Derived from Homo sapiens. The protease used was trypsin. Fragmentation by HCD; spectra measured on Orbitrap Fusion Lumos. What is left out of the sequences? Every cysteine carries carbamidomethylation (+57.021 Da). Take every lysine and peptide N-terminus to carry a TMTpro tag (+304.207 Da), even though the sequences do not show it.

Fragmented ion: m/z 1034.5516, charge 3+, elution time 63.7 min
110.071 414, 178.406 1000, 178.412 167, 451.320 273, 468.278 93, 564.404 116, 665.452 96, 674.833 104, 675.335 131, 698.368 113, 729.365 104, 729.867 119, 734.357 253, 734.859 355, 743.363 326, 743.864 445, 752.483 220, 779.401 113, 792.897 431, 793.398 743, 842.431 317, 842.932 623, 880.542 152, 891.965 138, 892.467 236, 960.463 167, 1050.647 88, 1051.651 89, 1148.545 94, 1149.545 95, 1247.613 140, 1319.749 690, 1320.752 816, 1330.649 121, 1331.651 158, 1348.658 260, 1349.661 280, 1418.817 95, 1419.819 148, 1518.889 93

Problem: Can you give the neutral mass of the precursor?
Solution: The expression (m/z − 1.00728) × 3 evaluates to 3100.633 Da.

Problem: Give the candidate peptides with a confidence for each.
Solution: YTEFDSTVTHVVVPGDAVQSTLK
Reliability: good

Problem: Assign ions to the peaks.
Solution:
mz,ion
451.320,y1
564.404,y2
665.452,y3
752.483,y4
880.542,y5
1050.647,y7
1319.749,y10
1418.817,y11
468.278,b1
698.368,b3
960.463,b5
1148.545,b7
1247.613,b8
1348.658,b9
743.363,b10^2
792.897,b11^2
842.431,b12^2
891.965,b13^2
1330.649,b9-18
734.357,b10-18^2
110.071,Imm-H
734.859,b10-18^2+i
743.864,b10^2+i
793.398,b11^2+i
842.932,b12^2+i
892.467,b13^2+i
1051.651,y7+i
1149.545,b7+i
1320.752,y10+i
1331.651,b9-18+i
1349.661,b9+i
1419.819,y11+i

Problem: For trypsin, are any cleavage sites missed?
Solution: No site was missed.

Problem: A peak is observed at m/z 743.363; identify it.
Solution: You are looking at b10^2 at m/z 743.363, which corresponds to the first 10 residues (YTEFDSTVTH), charge 2+.

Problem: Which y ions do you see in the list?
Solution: y1, y2, y3, y4, y5, y7, y10 and y11.